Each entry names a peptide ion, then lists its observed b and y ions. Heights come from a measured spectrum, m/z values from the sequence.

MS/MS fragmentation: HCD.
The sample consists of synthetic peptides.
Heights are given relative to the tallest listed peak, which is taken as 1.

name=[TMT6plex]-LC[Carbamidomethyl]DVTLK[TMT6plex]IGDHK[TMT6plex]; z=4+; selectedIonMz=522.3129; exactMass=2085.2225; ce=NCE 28
m/z;intensity;annotation
257.171;0.51;y2²⁺
314.684;0.11;y3²⁺
343.195;0.19;y4²⁺
343.254;0.09;b1
376.276;0.59;y1
385.913;0.06;y6³⁺
399.737;0.12;y5²⁺
423.608;0.11;y7³⁺
457.290;0.13;y8³⁺
490.313;0.22;y9³⁺
503.285;0.12;b2
513.335;0.49;y2
570.992;0.09;b11³⁺
578.366;0.48;y6²⁺
581.999;0.05;y11³⁺
618.312;1.00;b3
628.362;0.15;y3
634.908;0.43;y7²⁺
644.889;0.66;b7²⁺
685.432;0.59;y8²⁺
701.431;0.14;b8²⁺
717.380;0.29;b4
729.941;0.10;b9²⁺
734.966;0.04;y9²⁺
787.455;0.55;b10²⁺
792.480;0.02;y10²⁺
798.467;0.16;y5
818.428;0.23;b5
872.495;0.03;y11²⁺
931.512;0.02;b6

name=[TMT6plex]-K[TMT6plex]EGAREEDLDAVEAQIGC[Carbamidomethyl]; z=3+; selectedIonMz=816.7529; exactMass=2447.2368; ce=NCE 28
m/z;intensity;annotation
179.048;0.50;y1
236.070;0.77;y2
349.154;0.36;y3
358.739;0.02;b2²⁺
477.213;0.07;y4
548.250;0.04;y5
629.861;0.03;b7²⁺
677.292;0.02;y6
687.375;0.18;b8²⁺
716.471;0.02;b2
743.917;0.03;b9²⁺
801.430;0.32;b10²⁺
836.949;0.24;b11²⁺
886.483;0.34;b12²⁺
951.004;0.46;b13²⁺
986.523;0.47;b14²⁺
1050.552;1.00;b15²⁺
1107.094;0.21;b16²⁺
1135.605;0.13;b17²⁺

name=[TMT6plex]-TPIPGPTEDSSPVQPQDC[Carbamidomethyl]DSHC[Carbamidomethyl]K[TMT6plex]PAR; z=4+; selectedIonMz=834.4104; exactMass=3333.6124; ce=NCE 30
m/z;intensity;annotation
175.119;0.02;y1
331.218;0.06;b1
343.209;0.03;y3
541.355;1.00;b3
542.798;0.04;y7²⁺
567.266;0.07;y12³⁺
638.407;0.01;b4
675.326;0.19;y15³⁺
680.327;0.07;y9²⁺
695.429;0.21;b5
704.337;0.04;y16³⁺
737.840;0.03;y10²⁺
850.396;0.89;y12²⁺
860.497;0.01;y5
880.737;0.04;y21³⁺
893.529;0.05;b7
914.425;0.12;y13²⁺
932.096;0.16;y23³⁺
963.959;0.09;y14²⁺
1012.486;0.81;y15²⁺
1022.572;0.04;b8
1056.002;0.16;y16²⁺
1084.588;0.06;y7
1099.518;0.15;y17²⁺
1137.599;0.05;b9
1157.031;0.14;y18²⁺
1221.552;0.07;y19²⁺
1224.631;0.05;b10
1272.076;0.04;y20²⁺
1311.663;0.17;b11
1349.113;0.03;y22²⁺
1359.646;0.03;y9
1507.784;0.01;b13
1699.784;0.02;y12

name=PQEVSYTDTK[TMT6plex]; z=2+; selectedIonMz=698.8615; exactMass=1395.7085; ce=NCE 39
m/z;intensity;annotation
226.119;0.98;b2
355.161;0.89;b3
376.276;0.47;y1
454.230;0.17;b4
477.323;1.00;y2
592.350;0.31;y3
693.398;0.57;y4
856.461;0.36;y5
943.493;0.56;y6
1042.562;0.26;y7
1171.604;0.21;y8